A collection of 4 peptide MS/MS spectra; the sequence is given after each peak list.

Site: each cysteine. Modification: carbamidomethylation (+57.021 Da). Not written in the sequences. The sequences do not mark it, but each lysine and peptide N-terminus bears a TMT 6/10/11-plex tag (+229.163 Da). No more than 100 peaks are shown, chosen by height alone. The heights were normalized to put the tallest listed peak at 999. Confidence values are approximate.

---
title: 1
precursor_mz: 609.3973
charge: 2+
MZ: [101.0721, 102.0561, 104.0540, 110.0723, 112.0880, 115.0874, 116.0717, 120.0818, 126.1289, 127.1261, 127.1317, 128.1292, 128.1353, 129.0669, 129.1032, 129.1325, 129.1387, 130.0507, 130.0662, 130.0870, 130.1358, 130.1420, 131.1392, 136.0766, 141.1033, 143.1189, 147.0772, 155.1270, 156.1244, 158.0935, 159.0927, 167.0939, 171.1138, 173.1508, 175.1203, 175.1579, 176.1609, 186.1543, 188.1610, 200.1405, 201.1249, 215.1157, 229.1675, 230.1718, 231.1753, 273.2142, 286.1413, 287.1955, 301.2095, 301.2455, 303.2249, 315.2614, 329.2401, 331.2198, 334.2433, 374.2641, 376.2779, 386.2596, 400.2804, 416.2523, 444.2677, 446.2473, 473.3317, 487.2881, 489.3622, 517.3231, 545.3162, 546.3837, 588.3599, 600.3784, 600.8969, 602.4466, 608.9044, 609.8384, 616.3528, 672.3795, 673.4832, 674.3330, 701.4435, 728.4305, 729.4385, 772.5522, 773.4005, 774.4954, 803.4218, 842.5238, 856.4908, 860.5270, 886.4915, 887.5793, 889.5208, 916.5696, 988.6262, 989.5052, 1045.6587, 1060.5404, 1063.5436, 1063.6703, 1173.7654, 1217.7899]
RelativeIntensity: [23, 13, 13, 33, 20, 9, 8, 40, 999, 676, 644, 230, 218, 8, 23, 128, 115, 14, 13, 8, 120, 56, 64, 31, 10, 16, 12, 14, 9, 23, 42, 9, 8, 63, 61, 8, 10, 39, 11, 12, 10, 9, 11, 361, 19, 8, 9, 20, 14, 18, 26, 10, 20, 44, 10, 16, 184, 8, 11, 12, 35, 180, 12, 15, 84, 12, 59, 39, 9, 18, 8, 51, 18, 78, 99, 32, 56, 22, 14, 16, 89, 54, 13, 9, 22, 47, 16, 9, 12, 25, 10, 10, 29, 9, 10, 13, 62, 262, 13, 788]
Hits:
1. TDVALLK (99%)
PTMs: only the fixed ones
Precursor error: +0.3 ppm
Protein match: Probable periplasmic serine endoprotease DegP-like (H16_A2560, Q0K8M8)
Precursor neutral mass: 1216.780 Da
Order not shown by the fragments: none
Marked peaks: tag reporter at 126.1289 | tag reporter at 127.1261 | tag reporter at 127.1317 | tag reporter at 128.1292 | tag reporter at 128.1353 | tag reporter at 129.1325 | tag reporter at 129.1387 | tag reporter at 130.1358 | tag reporter at 130.1420 | tag reporter at 131.1392 | tag ion at 230.1718 | tag ion isotope at 231.1753 | internal-DVA at 286.1413 | a1 at 303.2249 | b1 at 331.2198 | y1 at 376.2779 | b2 at 446.2473 | y2 at 489.3622 | a3 at 517.3231 | b3 at 545.3162 | a4 at 588.3599 | y3 at 602.4466 | b4 at 616.3528 | y4 at 673.4832 | a5 at 701.4435 | b5 at 729.4385 | y5 at 772.5522 | b6 at 842.5238 | y6 at 887.5793 | p at 1217.7899

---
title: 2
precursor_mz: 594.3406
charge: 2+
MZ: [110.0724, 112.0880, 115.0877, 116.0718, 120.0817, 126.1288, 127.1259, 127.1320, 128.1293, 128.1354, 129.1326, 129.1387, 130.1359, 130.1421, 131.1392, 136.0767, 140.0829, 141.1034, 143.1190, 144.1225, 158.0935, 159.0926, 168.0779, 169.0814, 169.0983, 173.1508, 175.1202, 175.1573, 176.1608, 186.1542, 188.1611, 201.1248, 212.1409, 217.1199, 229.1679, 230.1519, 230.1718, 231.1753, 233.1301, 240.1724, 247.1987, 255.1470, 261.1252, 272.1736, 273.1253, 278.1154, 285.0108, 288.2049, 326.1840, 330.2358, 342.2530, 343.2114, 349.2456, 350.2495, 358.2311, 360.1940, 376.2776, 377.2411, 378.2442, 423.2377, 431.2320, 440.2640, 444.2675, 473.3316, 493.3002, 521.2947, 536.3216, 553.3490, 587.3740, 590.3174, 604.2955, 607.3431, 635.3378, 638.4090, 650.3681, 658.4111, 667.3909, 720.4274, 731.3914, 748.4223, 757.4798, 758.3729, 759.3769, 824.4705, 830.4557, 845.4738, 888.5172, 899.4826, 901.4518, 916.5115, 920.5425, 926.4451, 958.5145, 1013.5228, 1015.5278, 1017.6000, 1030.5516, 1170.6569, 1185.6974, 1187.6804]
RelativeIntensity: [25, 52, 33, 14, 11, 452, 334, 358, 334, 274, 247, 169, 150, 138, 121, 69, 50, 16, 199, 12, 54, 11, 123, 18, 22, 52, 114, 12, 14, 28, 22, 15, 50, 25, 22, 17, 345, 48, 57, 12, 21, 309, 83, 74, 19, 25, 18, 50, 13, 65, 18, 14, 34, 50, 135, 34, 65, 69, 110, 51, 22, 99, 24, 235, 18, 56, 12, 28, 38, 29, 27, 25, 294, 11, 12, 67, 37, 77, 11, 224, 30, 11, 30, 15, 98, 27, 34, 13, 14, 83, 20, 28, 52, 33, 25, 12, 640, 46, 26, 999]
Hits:
1. QYNLPAPR (99%)
PTMs: only the fixed ones
Precursor error: +0.4 ppm
Protein match: Hypothetical membrane associated protein (H16_A0407, Q0KEL4)
Precursor neutral mass: 1186.667 Da
Order not shown by the fragments: none
Marked peaks: imm. R-NH3 at 112.0880 | tag reporter at 126.1288 | tag reporter at 127.1259 | tag reporter at 127.1320 | tag reporter at 128.1293 | tag reporter at 128.1354 | tag reporter at 129.1326 | tag reporter at 129.1387 | tag reporter at 130.1359 | tag reporter at 130.1421 | tag reporter at 131.1392 | imm. Y at 136.0767 | y1-NH3 at 158.0935 | y1 at 175.1202 | tag ion at 230.1718 | tag ion isotope at 231.1753 | y2-NH3 at 255.1470 | y2 at 272.1736 | y3-NH3 at 326.1840 | a1 at 330.2358 | y3 at 343.2114 | b1 at 358.2311 | y4-NH3 at 423.2377 | y4 at 440.2640 | a2 at 493.3002 | b2 at 521.2947 | y5-NH3 at 536.3216 | y5 at 553.3490 | a3 at 607.3431 | b3 at 635.3378 | y6-NH3 at 650.3681 | y6 at 667.3909 | a4 at 720.4274 | b4-NH3 at 731.3914 | b4 at 748.4223 | y7 at 830.4557 | b5 at 845.4738 | a6 at 888.5172 | b6-NH3 at 899.4826 | b6 at 916.5115 | p at 1187.6804

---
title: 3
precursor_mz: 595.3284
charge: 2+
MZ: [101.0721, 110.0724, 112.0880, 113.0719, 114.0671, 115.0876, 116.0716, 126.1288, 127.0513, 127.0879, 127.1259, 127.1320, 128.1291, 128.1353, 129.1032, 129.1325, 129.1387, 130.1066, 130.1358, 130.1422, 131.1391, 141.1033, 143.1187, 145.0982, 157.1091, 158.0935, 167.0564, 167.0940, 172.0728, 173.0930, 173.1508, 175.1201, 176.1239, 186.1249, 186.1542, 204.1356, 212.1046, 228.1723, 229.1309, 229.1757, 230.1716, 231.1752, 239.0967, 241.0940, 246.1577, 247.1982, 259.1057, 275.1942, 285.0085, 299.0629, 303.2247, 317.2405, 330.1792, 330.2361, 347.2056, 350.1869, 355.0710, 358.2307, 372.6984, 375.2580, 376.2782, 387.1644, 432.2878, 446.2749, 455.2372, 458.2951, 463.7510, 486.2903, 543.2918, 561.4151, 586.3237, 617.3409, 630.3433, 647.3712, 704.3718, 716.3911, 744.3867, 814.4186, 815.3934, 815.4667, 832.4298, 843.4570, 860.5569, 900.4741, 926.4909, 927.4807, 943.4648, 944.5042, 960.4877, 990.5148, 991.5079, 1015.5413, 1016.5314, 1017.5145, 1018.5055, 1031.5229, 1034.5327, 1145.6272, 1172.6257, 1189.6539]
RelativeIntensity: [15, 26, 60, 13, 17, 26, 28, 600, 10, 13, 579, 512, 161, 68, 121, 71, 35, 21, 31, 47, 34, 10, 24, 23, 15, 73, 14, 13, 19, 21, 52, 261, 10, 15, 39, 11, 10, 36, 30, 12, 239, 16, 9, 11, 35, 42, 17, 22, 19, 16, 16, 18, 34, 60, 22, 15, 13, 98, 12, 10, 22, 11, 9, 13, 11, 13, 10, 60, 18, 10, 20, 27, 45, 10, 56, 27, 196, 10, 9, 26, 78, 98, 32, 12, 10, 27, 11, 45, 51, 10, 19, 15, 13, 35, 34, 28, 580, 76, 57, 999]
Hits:
1. QQSGNVTAR (99%)
PTMs: only the fixed ones
Precursor error: +0.7 ppm
Protein match: Pilus assembly protein FimV (fimV, Q0K8H2)
Precursor neutral mass: 1188.642 Da
Order not shown by the fragments: none
Marked peaks: imm. Q at 101.0721 | imm. R-NH3 at 112.0880 | tag reporter at 126.1288 | tag reporter at 127.1259 | tag reporter at 127.1320 | tag reporter at 128.1291 | tag reporter at 128.1353 | tag reporter at 129.1325 | tag reporter at 129.1387 | tag reporter at 130.1358 | tag reporter at 130.1422 | tag reporter at 131.1391 | y1-H2O at 157.1091 | y1-NH3 at 158.0935 | y1 at 175.1201 | y1 isotope at 176.1239 | y2-NH3 at 229.1309 | tag ion at 230.1716 | tag ion isotope at 231.1752 | internal-SGN-H2O at 241.0940 | y2 at 246.1577 | internal-SGN at 259.1057 | y3-NH3 at 330.1792 | a1 at 330.2361 | y3 at 347.2056 | b1 at 358.2307 | internal-QSGN at 387.1644 | y4 at 446.2749 | a2 at 458.2951 | b2 at 486.2903 | y5-NH3 at 543.2918 | p-H2O++ at 586.3237 | y6 at 617.3409 | b4 at 630.3433 | y7 at 704.3718 | a5 at 716.3911 | b5 at 744.3867 | y8-H2O at 814.4186 | a6 at 815.4667 | y8 at 832.4298 | b6 at 843.4570 | b7-H2O at 926.4909 | b7-NH3 at 927.4807 | b7 at 944.5042 | b8 at 1015.5413 | p at 1189.6539

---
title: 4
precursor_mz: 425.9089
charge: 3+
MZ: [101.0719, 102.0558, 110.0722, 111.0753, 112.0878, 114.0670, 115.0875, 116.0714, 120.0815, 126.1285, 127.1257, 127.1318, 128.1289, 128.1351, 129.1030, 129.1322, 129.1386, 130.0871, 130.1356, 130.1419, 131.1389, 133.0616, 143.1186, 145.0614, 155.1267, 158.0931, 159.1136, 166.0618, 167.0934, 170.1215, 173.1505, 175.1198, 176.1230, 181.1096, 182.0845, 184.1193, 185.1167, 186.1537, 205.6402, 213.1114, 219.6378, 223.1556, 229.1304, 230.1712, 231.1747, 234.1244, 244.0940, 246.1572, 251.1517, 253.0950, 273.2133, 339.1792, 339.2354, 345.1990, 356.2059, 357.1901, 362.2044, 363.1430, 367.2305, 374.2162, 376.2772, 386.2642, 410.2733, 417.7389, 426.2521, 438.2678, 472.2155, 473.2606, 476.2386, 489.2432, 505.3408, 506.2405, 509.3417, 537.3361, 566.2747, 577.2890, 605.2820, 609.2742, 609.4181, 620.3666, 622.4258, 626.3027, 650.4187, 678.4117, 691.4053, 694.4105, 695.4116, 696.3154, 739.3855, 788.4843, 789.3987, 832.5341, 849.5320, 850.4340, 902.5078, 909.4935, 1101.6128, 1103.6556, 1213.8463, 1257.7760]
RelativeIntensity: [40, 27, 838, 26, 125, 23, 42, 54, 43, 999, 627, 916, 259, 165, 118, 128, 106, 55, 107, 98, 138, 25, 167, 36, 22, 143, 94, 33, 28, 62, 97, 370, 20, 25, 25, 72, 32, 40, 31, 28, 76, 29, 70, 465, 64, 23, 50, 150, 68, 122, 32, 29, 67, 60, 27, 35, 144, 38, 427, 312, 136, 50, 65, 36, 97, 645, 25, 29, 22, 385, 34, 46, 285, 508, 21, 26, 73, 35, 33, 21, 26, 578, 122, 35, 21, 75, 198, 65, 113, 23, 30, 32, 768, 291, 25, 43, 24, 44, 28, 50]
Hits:
1. HAVLHDQAR (99%)
PTMs: only the fixed ones
Precursor error: +0.2 ppm
Protein match: 2-oxoglutarate dehydrogenase E1 component (odhA, Q59106)
Precursor neutral mass: 1274.705 Da
Order not shown by the fragments: none
Marked peaks: imm. Q at 101.0719 | imm. H at 110.0722 | imm. H isotope at 111.0753 | imm. R-NH3 at 112.0878 | tag reporter at 126.1285 | tag reporter at 127.1257 | tag reporter at 127.1318 | tag reporter at 128.1289 | tag reporter at 128.1351 | tag reporter at 129.1322 | tag reporter at 129.1386 | tag reporter at 130.1356 | tag reporter at 130.1419 | tag reporter at 131.1389 | y1-NH3 at 158.0931 | y1 at 175.1198 | y1 isotope at 176.1230 | b1++ at 184.1193 | b2++ at 219.6378 | internal-LH-CO at 223.1556 | y2-NH3 at 229.1304 | tag ion at 230.1712 | tag ion isotope at 231.1747 | internal-DQ at 244.0940 | y2 at 246.1572 | internal-LH at 251.1517 | internal-HD at 253.0950 | a1 at 339.2354 | y3-H2O at 356.2059 | y3-NH3 at 357.1901 | b1 at 367.2305 | y3 at 374.2162 | a2 at 410.2733 | b2 at 438.2678 | y4-NH3 at 472.2155 | y4 at 489.2432 | a3 at 509.3417 | b3 at 537.3361 | y5-NH3 at 609.2742 | a4 at 622.4258 | y5 at 626.3027 | b4 at 650.4187 | y6 at 739.3855 | b6 at 902.5078 | y8 at 909.4935 | b8 at 1101.6128

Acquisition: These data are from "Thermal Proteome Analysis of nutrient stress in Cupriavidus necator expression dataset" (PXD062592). Species of origin: Cupriavidus necator H16. Proteins were subjected to digestion with trypsin. Instrument of acquisition: Q Exactive. Fragment peaks have been charge-reduced to 1+ wherever their charge could be determined.